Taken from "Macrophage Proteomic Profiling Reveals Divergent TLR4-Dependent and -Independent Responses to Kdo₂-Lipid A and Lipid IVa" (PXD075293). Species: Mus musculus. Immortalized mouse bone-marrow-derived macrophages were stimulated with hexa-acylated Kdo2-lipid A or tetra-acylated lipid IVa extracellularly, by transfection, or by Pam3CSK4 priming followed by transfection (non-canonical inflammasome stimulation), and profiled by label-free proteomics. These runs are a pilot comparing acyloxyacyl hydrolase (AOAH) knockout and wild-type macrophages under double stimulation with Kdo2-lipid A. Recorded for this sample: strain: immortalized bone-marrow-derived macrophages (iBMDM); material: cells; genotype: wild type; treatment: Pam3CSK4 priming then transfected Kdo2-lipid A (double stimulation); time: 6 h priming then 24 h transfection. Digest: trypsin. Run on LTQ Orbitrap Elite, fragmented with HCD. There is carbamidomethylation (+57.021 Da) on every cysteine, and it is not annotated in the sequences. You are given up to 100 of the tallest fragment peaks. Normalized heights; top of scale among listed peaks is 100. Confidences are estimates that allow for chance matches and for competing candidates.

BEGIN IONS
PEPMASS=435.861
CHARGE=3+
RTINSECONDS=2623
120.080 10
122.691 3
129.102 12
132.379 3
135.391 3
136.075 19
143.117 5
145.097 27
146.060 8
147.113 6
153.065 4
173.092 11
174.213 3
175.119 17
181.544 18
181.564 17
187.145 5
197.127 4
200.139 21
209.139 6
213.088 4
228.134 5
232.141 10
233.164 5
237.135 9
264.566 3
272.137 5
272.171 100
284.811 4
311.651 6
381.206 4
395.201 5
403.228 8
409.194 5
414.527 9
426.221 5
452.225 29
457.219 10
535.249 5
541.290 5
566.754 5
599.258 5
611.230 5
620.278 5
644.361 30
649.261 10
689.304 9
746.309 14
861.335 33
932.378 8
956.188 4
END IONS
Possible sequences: {"HVYGYSM[Oxidation]GYGR": "99%"}
Modifications: oxidation on M7
Calculated mass: 1304.5608 Da
Explained intensity: 24%
From protein: 14 kDa phosphohistidine phosphatase (Phpt1, Q9DAK9)
Taxon: Mus musculus
Residues the ladder does not order: H1-V2, Y3-G4
Identified fragments:
- 136.075: immonium Y
- 175.119: y1+
- 209.139: a2+
- 232.141: y2+
- 237.135: b2+
- 395.201: y3+
- 414.527: parent-CH4SO+++
- 452.225: y4+
- 457.219: b4+
- 599.258: y5+
- 620.278: b5+
- 689.304: b6-H2O+